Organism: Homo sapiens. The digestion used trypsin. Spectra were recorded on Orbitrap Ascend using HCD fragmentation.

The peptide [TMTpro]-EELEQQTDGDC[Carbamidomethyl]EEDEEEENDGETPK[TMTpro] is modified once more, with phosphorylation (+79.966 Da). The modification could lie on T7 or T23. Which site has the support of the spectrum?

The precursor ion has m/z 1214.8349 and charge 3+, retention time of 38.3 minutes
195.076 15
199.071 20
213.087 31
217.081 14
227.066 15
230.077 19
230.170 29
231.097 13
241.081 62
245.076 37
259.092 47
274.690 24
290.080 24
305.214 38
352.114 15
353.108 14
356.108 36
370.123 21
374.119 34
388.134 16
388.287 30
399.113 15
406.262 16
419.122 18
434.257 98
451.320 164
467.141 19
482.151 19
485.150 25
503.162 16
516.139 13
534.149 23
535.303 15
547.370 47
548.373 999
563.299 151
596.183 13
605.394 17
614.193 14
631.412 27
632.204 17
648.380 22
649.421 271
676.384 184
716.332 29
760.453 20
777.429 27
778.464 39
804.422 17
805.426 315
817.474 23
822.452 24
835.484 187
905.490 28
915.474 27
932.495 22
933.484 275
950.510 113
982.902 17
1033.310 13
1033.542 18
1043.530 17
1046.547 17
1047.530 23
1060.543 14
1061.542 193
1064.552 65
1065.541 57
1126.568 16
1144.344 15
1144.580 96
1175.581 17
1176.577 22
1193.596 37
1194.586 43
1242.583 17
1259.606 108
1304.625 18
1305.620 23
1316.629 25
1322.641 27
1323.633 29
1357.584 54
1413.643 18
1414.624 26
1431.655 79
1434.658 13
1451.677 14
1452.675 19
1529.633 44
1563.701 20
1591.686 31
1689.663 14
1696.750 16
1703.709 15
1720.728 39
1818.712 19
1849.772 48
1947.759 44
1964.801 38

Take y3 at 649.421, y5 at 835.484 and y6 at 950.510: this evidence fits T7 and not T23. The modification resides on T7; written in full, [TMTpro]-EELEQQT[Phospho]DGDC[Carbamidomethyl]EEDEEEENDGETPK[TMTpro].

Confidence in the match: 0.99
Identified fragments: int(ET-H2O) 213.09, int(ED-CO) 217.08, int(ED-H2O) 227.07, int(ND) 230.08, int(ET) 231.10, int(EE-H2O) 241.08, int(ED) 245.08, int(EE) 259.09, y2++ 274.69, int(C[Carbamidomethyl]E) 290.08, tag ion 305.21, int(EED-H2O) 356.11, int(EEE-H2O) 370.12, int(EED) 374.12, int(EEE) 388.13, a1 406.26, int(C[Carbamidomethyl]EE) 419.12, b1 434.26, y1 451.32, int(EEDE) 503.16, int(DC[Carbamidomethyl]EE) 534.15, a2 535.30, y2 548.37, b2 563.30, y3-H2O 631.41, y3 649.42, b3 676.38, y4-H2O 760.45, a4 777.43, y4 778.46, b4 805.43, y5-H2O 817.47, y5 835.48, a5 905.49, b5-H2O 915.47, y6-H2O 932.50, b5 933.48, y6 950.51, a6 1033.54, b6-H2O 1043.53, y7-H2O 1046.55, y7-NH3 1047.53, b6 1061.54, y7 1064.55, b7-H3PO4 1144.58, y8-H2O 1175.58, y8-NH3 1176.58, y8 1193.60, b8-H3PO4 1259.61, y9-H2O 1304.63, y9-NH3 1305.62, b9-H3PO4 1316.63, y9 1322.64, b8 1357.58, b10-H3PO4 1431.66, y10-NH3 1434.66, y10 1451.68, y10 isotope 1452.68, b10 1529.63, y11-NH3 1563.70, b11-H3PO4 1591.69, b11 1689.66, b12-H3PO4 1720.73, b12 1818.71, b13-H3PO4 1849.77, b13 1947.76, b14-H3PO4 1964.80